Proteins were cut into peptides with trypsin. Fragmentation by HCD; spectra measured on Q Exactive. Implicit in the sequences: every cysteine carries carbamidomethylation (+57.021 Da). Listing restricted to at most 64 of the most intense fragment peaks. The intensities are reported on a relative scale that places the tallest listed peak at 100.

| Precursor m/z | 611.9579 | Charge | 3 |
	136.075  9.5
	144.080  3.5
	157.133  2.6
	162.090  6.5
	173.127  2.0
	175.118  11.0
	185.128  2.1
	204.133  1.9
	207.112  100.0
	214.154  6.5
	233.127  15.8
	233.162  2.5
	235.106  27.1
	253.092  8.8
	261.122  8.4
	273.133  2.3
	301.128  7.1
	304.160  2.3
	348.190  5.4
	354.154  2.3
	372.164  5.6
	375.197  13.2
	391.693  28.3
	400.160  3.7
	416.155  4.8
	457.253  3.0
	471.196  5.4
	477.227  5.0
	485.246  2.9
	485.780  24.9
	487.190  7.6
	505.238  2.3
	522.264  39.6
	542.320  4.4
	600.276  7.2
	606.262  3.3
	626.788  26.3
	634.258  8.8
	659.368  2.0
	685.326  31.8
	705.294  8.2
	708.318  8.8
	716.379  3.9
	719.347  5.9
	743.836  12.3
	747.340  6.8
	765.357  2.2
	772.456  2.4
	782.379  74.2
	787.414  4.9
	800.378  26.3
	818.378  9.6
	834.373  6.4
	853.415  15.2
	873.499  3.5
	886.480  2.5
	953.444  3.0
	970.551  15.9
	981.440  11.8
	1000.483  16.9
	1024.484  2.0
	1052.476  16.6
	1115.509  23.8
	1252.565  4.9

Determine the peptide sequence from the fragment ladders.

For the precursor at m/z 611.9579 in charge state 3+, the neutral mass is 1832.852 Da.

y ions in order from the C-terminus, measured from water plus a proton (19.018):
y1 175.118: +156.100 = R
y2 304.160: +129.042 = E
y3 375.197: +71.037 = A
y4 522.264: +147.067 = F
y5 685.326: +163.062 = Y
y6 782.379: +97.053 = P
y7 853.415: +71.036 = A
y8 1000.483: +147.068 = F
y9 1115.509: +115.026 = D
y10 1252.565: +137.056 = H
Between the last y ion and the whole peptide (MH+): 581.29 = an unread stretch

The b series is read from the N-terminus and starts from a proton (1.007):
b2 235.106: +234.099 = possibly A + Y, or F + S, or H + P
b3 348.190: +113.084 = L/I
b? 719.347: +371.157 = an unread stretch
b? 834.373: +115.026 = D
b? 981.440: +147.067 = F
b? 1052.476: +71.036 = A

Given the precursor mass, the b ion at 348.190 and the y ion at 1252.565 break bonds that are 234.11 apart: possibly A + Y, or F + S, or H + P

These steps get as far as (234.099 Da)L(234.11 Da)HDFAPYFAER, leaving the gaps open. L stands for leucine or isoleucine, which have the same mass.

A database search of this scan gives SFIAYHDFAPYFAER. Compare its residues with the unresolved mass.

234.099: SF, 234.100 by calculation
234.11: AY, 234.100 by calculation
Whole peptide: calculated 1832.852 Da, measured 1832.852.

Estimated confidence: firm, 99%
Assignments: 207.11 a(2), 782.38 y(6), 522.26 y(4), 685.33 y(5), 391.69 y(6) 2+, 235.11 b(2), 800.38 y(13) 2+, 626.79 y(10) 2+, 1115.51 y(9), 1000.48 y(8), 1052.48 b(9), 233.13 int(PY-CO), 853.42 y(7), 375.20 y(3), 743.84 y(12) 2+, 981.44 b(8), 175.12 y(1), 136.08 immonium Y, 708.32 y(11) 2+, 253.09 int(HD), 261.12 int(PY), 487.19 int(AYHD), 301.13 int(YH), 834.37 b(7), 719.35 b(6), 372.16 int(AYH), 471.20 int(HDFA), 348.19 b(3), 1252.57 y(10), 416.16 int(YHD), 400.16 int(HDF), 953.44 a(8), 485.25 int(IAYH), 157.13 int(IA-CO), 304.16 y(2), 273.13 int(YH-CO), 505.24 y(4)-NH3, 765.36 y(6)-NH3, 185.13 int(IA), 1024.48 a(9)